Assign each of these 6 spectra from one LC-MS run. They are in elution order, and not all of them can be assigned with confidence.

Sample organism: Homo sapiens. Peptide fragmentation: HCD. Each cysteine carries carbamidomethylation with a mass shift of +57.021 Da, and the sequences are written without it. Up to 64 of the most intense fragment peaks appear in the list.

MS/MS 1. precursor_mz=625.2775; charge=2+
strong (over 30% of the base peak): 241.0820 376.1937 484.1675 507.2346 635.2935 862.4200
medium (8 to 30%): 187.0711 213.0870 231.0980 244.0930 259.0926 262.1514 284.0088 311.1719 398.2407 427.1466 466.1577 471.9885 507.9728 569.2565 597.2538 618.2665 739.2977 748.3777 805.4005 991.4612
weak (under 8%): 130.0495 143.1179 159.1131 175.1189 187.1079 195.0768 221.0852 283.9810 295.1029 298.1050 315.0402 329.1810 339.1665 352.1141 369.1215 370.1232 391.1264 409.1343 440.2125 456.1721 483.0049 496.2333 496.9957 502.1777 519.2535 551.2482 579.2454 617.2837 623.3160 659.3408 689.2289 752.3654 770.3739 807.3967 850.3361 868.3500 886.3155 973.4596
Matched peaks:
  175.1189 y1 +R
  262.1514 y2 +S
  376.1937 y3 +N
  507.2346 y4 +M
  635.2935 y5 +Q
  748.3777 y6 +I
  805.4005 y7 +G
  862.4200 y8 +G
  991.4612 y9 +E
  496.2333 y9 2+
  259.0926 b2 +EE
  502.1777 b5 +EGG
  617.2837 y5-H2O
  618.2665 y5-NH3
  973.4596 y9-H2O
  241.0820 b2-H2O
  370.1232 b3-H2O
  427.1466 b4-H2O
  484.1675 b5-H2O
  597.2538 b6-H2O
  231.0980 a2
  187.0711 int EG
  244.0930 int EGG
Peptide: EEEGGIQMNSR
Confidence in the match: 0.99
Could also be: nothing close
Precursor mass error: -0.0 ppm; Stretches of unproven order: none

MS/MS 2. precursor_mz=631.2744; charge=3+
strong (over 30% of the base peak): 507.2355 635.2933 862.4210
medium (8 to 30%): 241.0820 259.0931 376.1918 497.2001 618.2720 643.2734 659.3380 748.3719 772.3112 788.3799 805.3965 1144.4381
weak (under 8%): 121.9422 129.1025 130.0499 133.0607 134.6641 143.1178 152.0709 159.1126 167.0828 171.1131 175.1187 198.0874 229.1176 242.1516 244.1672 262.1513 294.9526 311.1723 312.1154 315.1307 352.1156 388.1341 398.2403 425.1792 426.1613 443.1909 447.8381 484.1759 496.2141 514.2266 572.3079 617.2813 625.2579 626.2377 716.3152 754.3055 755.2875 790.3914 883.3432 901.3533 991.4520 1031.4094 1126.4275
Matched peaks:
  175.1187 y1 +R
  262.1513 y2 +S
  376.1918 y3 +N
  507.2355 y4 +M
  635.2933 y5 +Q
  748.3719 y6 +I
  805.3965 y7 +G
  862.4210 y8 +G
  991.4520 y9 +E
  315.1307 b3 +QGE
  443.1909 b4 +Q
  514.2266 b5 +A
  643.2734 b6 +E
  772.3112 b7 +E
  901.3533 b8 +E
  1144.4381 b11 +EGG
  617.2813 y5-H2O
  618.2720 y5-NH3
  788.3799 y7-NH3
  716.3152 y13-H2O 2+
  425.1792 b4-H2O
  426.1613 b4-NH3
  496.2141 b5-H2O
  497.2001 b5-NH3
  625.2579 b6-H2O
  626.2377 b6-NH3
  754.3055 b7-H2O
  755.2875 b7-NH3
  883.3432 b8-H2O
  1126.4275 b11-H2O
  143.1178 int GI-CO
  171.1131 int GI
  241.0820 int EE-H2O
  242.1516 int IQ
  259.0931 int EE
  388.1341 int EEE
Peptide: QGEQAEEEEGGIQMNSR
Confidence in the match: 0.99
Could also be: nothing close
Precursor mass error: -0.0 ppm; Stretches of unproven order: Q1-E3

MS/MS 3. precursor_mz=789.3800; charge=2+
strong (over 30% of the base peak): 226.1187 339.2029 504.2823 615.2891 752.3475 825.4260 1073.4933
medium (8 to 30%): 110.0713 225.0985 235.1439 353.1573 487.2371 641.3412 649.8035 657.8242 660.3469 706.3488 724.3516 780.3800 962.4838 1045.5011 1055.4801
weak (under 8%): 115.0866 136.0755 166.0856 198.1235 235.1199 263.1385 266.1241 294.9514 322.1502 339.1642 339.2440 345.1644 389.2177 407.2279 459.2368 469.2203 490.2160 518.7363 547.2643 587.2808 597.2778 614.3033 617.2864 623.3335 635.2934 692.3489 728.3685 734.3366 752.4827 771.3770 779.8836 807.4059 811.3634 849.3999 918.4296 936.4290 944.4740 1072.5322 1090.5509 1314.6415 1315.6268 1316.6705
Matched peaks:
  166.0856 y1 +F
  407.2279 y3 +QL
  504.2823 y4 +P
  641.3412 y5 +H
  728.3685 y6 +S
  825.4260 y7 +P
  962.4838 y8 +H
  1090.5509 y9 +Q
  614.3033 y10 2+ +H
  1314.6415 y11 +S
  657.8242 y11 2+
  263.1385 b2 +YV
  487.2371 b4 +SH
  615.2891 b5 +Q
  752.3475 b6 +H
  849.3999 b7 +P
  936.4290 b8 +S
  1073.4933 b9 +H
  649.8035 b11 2+ +PQ
  706.3488 b12 2+ +L
  389.2177 y3-H2O
  807.4059 y7-H2O
  944.4740 y8-H2O
  1072.5322 y9-H2O
  469.2203 b4-H2O
  597.2778 b5-H2O
  734.3366 b6-H2O
  918.4296 b8-H2O
  1055.4801 b9-H2O
  235.1439 a2
  459.2368 a4
  724.3516 a6
  1045.5011 a9
  779.8836 p-H2O 2+
  780.3800 p-NH3 2+
  198.1235 int PQ-CO
  225.0985 int SH
  226.1187 int PQ
  235.1199 int HP
  266.1241 int HQ
  322.1502 int HPS
  339.2029 int PQL
  353.1573 int SHQ
  490.2160 int SHQH
  547.2643 int PSHPQ
  660.3469 int PSHPQL
  110.0713 immonium H
  136.0755 immonium Y
Peptide: YVSHQHPSHPQLF with an M+1 precursor
Confidence in the match: 0.90
Could also be: nothing close
Stretches of unproven order: Y1-V2

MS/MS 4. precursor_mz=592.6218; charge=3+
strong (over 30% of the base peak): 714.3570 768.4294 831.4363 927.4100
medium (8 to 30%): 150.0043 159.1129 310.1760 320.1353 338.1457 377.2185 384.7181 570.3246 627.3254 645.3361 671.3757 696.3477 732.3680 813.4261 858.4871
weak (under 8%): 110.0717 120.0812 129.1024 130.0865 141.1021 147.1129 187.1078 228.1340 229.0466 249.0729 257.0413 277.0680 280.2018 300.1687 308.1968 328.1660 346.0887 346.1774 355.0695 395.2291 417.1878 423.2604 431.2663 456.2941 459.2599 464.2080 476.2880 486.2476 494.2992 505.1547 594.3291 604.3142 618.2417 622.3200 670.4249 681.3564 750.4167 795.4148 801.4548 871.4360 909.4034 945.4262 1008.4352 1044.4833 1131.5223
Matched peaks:
  147.1129 y1 +K
  1044.4833 b9
  129.1024 y1-H2O
  130.0865 y1-NH3
  120.0812 immonium F
Peptide: (-17.03)-QQDEFTVNVDEAAAKK
Confidence in the match: 0.60
Could also be: nothing close

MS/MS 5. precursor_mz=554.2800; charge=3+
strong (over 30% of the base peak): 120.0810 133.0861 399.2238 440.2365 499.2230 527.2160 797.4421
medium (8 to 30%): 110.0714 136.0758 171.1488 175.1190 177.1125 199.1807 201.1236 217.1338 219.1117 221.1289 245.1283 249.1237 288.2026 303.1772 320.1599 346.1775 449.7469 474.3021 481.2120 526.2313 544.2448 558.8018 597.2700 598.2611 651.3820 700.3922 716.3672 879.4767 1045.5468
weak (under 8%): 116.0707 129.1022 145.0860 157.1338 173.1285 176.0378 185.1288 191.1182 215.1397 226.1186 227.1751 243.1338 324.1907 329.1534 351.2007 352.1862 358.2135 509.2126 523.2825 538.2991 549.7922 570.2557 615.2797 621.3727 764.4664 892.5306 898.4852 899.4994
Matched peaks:
  175.1190 y1 +R
  303.1772 y2 +Q
  440.2365 y3 +H
  700.3922 y5 +FL
  797.4421 y6 +P
  399.2238 y6 2+
  898.4852 y7 +T
  449.7469 y7 2+
  523.2825 y8 2+ +F
  558.8018 y9 2+ +A
  549.7922 y9-H2O 2+
  191.1182 int AF-CO
  217.1338 int PF-CO
  219.1117 int AF
  221.1289 int FT-CO
  245.1283 int PF
  249.1237 int FT
  320.1599 int TAF
  346.1775 int FTP
  358.2135 int PFL
  110.0714 immonium H
  120.0810 immonium F
Peptide: (+42.01)-RMNTAFTPFLHQR
Confidence in the match: 0.90
Could also be: nothing close
Precursor mass error: -7.3 ppm; Stretches of unproven order: R1-T4, F9-L10

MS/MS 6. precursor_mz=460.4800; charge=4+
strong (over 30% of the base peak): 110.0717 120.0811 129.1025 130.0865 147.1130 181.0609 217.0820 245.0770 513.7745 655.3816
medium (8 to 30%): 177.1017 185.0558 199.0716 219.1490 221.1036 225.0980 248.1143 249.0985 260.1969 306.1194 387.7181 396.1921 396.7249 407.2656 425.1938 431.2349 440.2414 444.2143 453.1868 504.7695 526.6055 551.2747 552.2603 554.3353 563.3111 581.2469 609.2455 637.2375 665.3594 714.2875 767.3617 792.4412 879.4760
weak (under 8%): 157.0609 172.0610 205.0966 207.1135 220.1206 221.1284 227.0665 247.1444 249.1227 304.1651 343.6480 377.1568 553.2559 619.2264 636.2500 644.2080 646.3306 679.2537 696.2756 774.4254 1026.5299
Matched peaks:
  147.1130 y1 +K
  260.1969 y2 +I
  407.2656 y3 +F
  554.3353 y4 +F
  655.3816 y5 +T
  792.4412 y6 +H
  396.7249 y6 2+
  879.4760 y7 +S
  440.2414 y7 2+
  513.7745 y8 2+ +F
  563.3111 y9 2+ +V
  665.3594 y11 2+ +GF
  245.0770 b2 +DE
  714.2875 b6
  129.1025 y1-H2O
  130.0865 y1-NH3
  774.4254 y6-H2O
  387.7181 y6-H2O 2+
  431.2349 y7-H2O 2+
  504.7695 y8-H2O 2+
  227.0665 b2-H2O
  696.2756 b6-H2O
  217.0820 a2
  177.1017 int GF-CO
  205.0966 int GF
  219.1490 int FV-CO
  221.1284 int TF-CO
  225.0980 int SH
  247.1444 int FV
  249.1227 int TF
  304.1651 int GFV
  396.1921 int TFF
  110.0717 immonium H
  120.0811 immonium F
Peptide: DEQHGFVFSHTFFIK
Confidence in the match: 0.90
Could also be: nothing close
Precursor mass error: +6.6 ppm; Stretches of unproven order: D1-E2, Q3-H4, G5-F6